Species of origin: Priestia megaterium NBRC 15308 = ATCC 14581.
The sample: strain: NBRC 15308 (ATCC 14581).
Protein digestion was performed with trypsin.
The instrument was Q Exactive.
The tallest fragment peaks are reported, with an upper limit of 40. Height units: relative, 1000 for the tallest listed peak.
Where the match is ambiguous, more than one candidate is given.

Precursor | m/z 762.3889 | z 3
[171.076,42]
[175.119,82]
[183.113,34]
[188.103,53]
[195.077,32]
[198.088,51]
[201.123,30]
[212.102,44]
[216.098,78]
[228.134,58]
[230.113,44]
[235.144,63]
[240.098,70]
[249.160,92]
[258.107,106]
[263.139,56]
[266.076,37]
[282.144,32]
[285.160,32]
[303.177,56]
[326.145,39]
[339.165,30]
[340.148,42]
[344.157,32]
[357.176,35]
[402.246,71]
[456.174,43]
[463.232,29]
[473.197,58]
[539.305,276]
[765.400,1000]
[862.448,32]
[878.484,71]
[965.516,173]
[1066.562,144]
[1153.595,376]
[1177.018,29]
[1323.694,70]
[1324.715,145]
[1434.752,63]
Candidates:
1) NTQEVYVQGLSTSLPEHVQR (prob. 99%)
Modified residues: none; Precursor mass error: +0.0 ppm; Matched intensity: 85%; Protein match: tRNA uridine 5-carboxymethylaminomethyl modification enzyme MnmG (gidA, A0A0B6AUX7); Protein positions: 303-322; Measured neutral mass: 2284.145 Da
Marked peaks:
765.400,y6
1153.595,y10
539.305,y4
965.516,y8
1066.562,y9
258.107,QE internal
175.119,y1
216.098,b2
402.246,y3
878.484,y7
240.098,QE-H2O internal
1323.694,y12
235.144,VY-CO internal
473.197,b4
228.134,VQ internal
263.139,VY internal
303.177,y2
188.103,a2
198.088,b2-H2O
212.102,TQ-H2O internal
230.113,TQ internal
456.174,b4-NH3
326.145,b3-H2O
357.176,QEV internal
183.113,LS-H2O internal
344.157,b3
339.165,QEV-H2O internal
201.123,LS internal
463.232,PEHV internal